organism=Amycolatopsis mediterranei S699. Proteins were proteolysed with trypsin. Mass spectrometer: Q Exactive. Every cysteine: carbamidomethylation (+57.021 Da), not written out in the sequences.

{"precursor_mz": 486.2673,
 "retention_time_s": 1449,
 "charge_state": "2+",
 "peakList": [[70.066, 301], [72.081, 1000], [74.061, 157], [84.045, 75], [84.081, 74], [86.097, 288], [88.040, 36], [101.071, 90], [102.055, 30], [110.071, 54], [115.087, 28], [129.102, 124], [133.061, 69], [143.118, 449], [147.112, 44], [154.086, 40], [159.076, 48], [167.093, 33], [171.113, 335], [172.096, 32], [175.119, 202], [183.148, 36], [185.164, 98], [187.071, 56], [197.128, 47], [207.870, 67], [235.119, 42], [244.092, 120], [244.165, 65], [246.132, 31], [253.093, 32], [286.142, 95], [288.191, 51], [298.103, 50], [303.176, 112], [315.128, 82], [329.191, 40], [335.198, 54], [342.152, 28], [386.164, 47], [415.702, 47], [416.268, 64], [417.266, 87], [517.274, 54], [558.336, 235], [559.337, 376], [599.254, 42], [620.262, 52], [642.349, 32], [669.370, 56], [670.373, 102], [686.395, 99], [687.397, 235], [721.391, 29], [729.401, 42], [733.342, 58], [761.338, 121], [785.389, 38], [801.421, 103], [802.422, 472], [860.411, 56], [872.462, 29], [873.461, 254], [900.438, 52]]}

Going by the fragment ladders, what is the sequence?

A neutral mass of 970.520 Da follows from the precursor at m/z 486.2673 with charge 2+.

The y ladder begins at 19.018 (water plus a proton) and is read from the C-terminus:
y1 175.119: +156.101 = R
y2 303.176: +128.057 = Q
y? 558.336: +255.160 = a mass that would fit R + V
y? 686.395: +128.059 = Q
y? 801.421: +115.026 = D
y? 872.462: +71.041 = A
From the last y ion to the intact peptide (MH+): 99.07 = V

b ladder from the N-terminus, baseline proton = 1.007:
b2 171.113: +170.106 = a mass that would fit A + V, or G + L/I
b3 286.142: +115.029 = D

From these steps alone: VADQ[gap 255.160]QR.

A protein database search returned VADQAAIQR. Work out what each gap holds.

255.160 = AAI (calculated 255.158)
Whole peptide: calculated 970.520 Da, measured 970.520.

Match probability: 99%
Assigned peaks: 72.081: imm V, 143.118: a2, 171.113: b2, 86.097: imm L/I, 558.336: y5, 175.119: y1, 244.092: internal DQ, 303.176: y2, 801.421: y7, 686.395: y6, 286.142: b3, 101.071: imm Q, 315.128: internal ADQ, 84.045: imm Q-NH3, 187.071: internal AD, 669.370: y6-NH3, 159.076: internal AD-CO, 386.164: internal ADQA, 88.040: imm D, 872.462: y8